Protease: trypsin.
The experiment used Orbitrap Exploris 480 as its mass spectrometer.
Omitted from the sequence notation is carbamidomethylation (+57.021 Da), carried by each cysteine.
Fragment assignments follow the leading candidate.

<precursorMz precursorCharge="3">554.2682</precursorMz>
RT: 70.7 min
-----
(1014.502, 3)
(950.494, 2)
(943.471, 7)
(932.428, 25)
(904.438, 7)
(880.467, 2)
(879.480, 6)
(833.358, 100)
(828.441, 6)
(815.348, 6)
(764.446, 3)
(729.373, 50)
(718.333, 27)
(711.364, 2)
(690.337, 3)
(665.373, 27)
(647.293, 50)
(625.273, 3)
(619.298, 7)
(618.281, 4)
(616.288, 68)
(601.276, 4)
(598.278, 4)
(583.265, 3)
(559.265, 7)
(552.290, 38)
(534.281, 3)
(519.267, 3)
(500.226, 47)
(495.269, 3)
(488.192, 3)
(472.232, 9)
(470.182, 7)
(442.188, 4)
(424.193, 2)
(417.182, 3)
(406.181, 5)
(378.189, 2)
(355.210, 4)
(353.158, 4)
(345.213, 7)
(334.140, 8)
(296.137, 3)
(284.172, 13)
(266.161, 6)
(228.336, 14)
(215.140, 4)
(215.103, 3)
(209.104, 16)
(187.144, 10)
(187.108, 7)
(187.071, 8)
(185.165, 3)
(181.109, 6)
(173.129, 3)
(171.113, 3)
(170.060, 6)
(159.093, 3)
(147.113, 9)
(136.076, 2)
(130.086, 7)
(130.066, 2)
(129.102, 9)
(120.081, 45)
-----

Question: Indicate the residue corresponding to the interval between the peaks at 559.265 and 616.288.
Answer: The gap comes to 57.023. The residue that fits is glycine (G), residue mass 57.021.

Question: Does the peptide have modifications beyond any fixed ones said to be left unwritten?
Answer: Yes. To be listed: oxidation on M13.

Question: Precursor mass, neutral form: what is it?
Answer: 1659.783 Da; that is (m/z − 1.00728) times 3.

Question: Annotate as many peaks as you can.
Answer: {"147.11": "y1", "284.17": "y2", "355.21": "y3", "559.27": "y5", "616.29": "y6", "729.37": "y7", "828.44": "y8", "943.47": "y9", "1014.50": "y10", "209.10": "b2", "296.14": "b3", "353.16": "b4", "500.23": "b5", "647.29": "b6", "718.33": "b7", "833.36": "b8", "417.18": "b8++", "932.43": "b9", "129.10": "y1-H2O", "130.09": "y1-NH3", "266.16": "y2-H2O", "495.27": "y5-CH4SO", "552.29": "y6-CH4SO", "665.37": "y7-CH4SO", "764.45": "y8-CH4SO", "815.35": "b8-H2O", "181.11": "a2", "472.23": "a5", "619.30": "a6", "690.34": "a7", "904.44": "a9", "171.11": "internal LG", "187.07": "internal AD", "187.11": "internal DV-CO", "215.10": "internal DV", "334.14": "internal FAD", "120.08": "imm. F"}

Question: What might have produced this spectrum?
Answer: HASGFFADVLGGM(+15.99)AHK
Match confidence: confident, 99%
Runners-up: none in contention

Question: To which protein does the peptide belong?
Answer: Porin (porB_2, A0AAX2J0L4), residues 184 to 199.

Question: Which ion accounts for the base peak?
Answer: What appears at m/z 833.358 is b8, namely the first 8 residues (HASGFFAD), charge 1+.